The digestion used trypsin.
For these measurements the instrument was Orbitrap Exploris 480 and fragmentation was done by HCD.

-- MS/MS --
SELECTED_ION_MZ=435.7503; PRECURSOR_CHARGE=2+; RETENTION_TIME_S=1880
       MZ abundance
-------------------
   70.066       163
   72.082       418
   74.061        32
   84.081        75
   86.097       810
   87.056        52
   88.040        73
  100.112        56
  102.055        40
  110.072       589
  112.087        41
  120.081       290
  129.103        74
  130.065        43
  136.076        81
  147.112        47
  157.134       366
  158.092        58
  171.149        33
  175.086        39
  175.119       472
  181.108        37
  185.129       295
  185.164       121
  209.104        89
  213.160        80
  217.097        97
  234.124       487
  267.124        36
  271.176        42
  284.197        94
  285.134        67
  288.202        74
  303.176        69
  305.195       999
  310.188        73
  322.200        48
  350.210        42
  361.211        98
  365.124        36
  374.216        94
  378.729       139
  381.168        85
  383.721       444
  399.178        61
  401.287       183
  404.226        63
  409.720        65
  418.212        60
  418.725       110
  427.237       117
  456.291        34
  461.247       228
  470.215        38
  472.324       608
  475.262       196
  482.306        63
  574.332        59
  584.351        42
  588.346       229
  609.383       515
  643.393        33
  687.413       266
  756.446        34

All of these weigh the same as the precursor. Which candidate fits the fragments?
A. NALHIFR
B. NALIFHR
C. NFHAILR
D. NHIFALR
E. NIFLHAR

Option C.

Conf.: highly likely
Runners-up: NFHALLR - less likely
Fragment matches for the first candidate:
m/z 175.119: y1 +R
m/z 288.202: y2 +L
m/z 401.287: y3 +I
m/z 472.324: y4 +A
m/z 609.383: y5 +H
m/z 305.195: y5^2+
m/z 756.446: y6 +F
m/z 378.729: y6^2+
m/z 399.178: b3 +NFH
m/z 470.215: b4 +A
m/z 158.092: y1-NH3
m/z 271.176: y2-NH3
m/z 381.168: b3-H2O
m/z 87.056: a1
m/z 234.124: a2
m/z 427.237: precursor-NH3^2+
m/z 181.108: internal HA-CO
m/z 209.104: internal HA
m/z 285.134: internal FH
m/z 86.097: L/I immonium
m/z 110.072: H immonium
m/z 112.087: R-NH3 immonium
m/z 120.081: F immonium
Further peaks fit a co-eluting peptide: AIVLATGAR (2+), giving b2 185.129, b3 284.197, y3 303.176, y4 404.226, y5 475.262, y6 588.346, y7 687.413